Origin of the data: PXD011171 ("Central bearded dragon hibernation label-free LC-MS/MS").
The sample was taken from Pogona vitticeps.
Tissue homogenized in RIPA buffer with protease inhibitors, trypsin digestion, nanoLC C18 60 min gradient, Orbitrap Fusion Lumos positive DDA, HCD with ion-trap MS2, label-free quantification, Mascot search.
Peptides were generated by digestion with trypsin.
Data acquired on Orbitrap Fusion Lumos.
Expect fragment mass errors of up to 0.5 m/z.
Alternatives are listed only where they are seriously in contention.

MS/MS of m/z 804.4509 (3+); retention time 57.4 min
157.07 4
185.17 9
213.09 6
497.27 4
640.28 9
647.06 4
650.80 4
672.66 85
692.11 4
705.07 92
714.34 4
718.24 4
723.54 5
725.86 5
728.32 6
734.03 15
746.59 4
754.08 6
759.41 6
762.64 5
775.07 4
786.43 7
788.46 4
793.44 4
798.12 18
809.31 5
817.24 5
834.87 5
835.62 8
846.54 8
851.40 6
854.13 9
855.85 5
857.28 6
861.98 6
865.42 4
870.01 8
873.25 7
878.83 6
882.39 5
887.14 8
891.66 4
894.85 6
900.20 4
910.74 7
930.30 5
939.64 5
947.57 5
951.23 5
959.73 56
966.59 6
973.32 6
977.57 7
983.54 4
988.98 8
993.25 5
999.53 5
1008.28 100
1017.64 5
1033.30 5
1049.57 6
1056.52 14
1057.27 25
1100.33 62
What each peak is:
497.27	y5
966.59	y9
798.12	y15++
854.13	y16++ +L
959.73	y18++ +PL
640.28	y18+++
1008.28	y19++ +P
672.66	y19+++
1056.52	y20++ +P
705.07	y20+++
1100.33	y21++ +S
734.03	y21+++
213.09	b2 +LV
157.07	y1-H2O
185.17	a2
Peptide: LVSPPPLLSQVSQVRSPEPAGPR - very strong, 99%
Mods: none
Molecular formula: C107H179N31O32
Calculated mass: 2410.3332 Da
Error: -1.0 ppm
Bond coverage: 8 of 22
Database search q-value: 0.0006
Taxon: Pogona vitticeps
Order not fixed by the main ion series: L1-V2, P6-L7, S9-V14, R15-E18, P19-R23